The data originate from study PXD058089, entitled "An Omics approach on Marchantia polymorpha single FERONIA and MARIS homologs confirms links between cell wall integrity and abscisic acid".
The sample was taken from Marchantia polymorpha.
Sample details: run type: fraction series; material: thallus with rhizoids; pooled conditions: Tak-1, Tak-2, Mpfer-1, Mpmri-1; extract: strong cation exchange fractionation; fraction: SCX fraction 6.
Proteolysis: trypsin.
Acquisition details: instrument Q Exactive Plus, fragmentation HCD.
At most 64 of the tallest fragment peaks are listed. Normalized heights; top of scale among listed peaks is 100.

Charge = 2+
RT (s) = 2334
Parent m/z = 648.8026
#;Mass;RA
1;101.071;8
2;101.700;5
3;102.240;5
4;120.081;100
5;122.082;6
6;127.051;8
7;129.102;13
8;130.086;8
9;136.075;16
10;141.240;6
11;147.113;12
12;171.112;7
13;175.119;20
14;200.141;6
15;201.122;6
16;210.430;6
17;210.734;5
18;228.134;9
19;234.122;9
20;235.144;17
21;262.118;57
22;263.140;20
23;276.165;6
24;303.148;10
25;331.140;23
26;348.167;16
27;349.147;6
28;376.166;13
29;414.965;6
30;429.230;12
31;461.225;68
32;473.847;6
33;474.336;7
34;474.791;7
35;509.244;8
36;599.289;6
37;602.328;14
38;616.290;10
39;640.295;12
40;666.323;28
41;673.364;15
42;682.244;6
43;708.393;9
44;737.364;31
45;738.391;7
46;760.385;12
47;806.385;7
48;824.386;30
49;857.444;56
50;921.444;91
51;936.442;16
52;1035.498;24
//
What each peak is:
imm. F 120.081
y1 175.119
int. VT 201.122
a3 234.122
b3 262.118
y2 276.165
a4 348.167
b4 376.166
y9-CH4SO++ 429.230
y9++ 461.225
y10-H2O++ 509.244
y6-CH4SO 602.328
prec-NH3++ 640.295
y6 666.323
y7-CH4SO 673.364
y7 737.364
y8-H2O 806.385
y8 824.386
y9-CH4SO 857.444
y9 921.444
y10 1035.498
Ranked matches:
- GGFNPSAGSM(ox)VTR: 0.99
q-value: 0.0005 | Order not fixed by the main ion series: G1-F3, G8-V11